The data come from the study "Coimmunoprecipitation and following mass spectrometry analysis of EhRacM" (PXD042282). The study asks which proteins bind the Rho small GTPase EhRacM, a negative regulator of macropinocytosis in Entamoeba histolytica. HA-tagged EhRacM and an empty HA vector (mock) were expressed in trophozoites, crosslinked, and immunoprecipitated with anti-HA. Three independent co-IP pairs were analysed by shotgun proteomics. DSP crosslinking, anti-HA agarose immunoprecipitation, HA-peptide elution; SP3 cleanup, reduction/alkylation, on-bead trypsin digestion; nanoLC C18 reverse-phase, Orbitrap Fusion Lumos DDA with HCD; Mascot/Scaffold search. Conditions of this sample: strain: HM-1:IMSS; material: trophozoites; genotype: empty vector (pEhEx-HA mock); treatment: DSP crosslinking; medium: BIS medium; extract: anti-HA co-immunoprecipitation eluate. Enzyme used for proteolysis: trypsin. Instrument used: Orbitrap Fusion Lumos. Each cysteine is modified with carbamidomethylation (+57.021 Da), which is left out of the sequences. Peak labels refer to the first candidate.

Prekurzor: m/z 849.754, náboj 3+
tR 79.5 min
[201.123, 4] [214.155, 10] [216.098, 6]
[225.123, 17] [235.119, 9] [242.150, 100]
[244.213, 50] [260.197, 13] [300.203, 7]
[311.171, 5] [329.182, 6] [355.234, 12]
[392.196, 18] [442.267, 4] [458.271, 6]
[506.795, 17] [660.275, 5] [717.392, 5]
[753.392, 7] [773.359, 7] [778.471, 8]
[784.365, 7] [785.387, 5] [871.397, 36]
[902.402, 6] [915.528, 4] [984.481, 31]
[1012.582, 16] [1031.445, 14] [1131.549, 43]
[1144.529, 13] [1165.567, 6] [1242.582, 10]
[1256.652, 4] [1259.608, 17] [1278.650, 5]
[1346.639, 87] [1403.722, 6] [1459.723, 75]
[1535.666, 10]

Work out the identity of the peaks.
260.197	y2+
778.471	y6+
915.528	y7+
458.271	y7++
1012.582	y8+
506.795	y8++
1256.652	y10+
1403.722	y11+
660.275	b5+
773.359	b6+
902.402	b7+
1031.445	b8+
1144.529	b9+
1535.666	b12+

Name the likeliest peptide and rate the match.
KNECQIEEIFEDPHYLLELK (99%)

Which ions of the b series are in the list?
b5, b6, b7, b8, b9 and b12.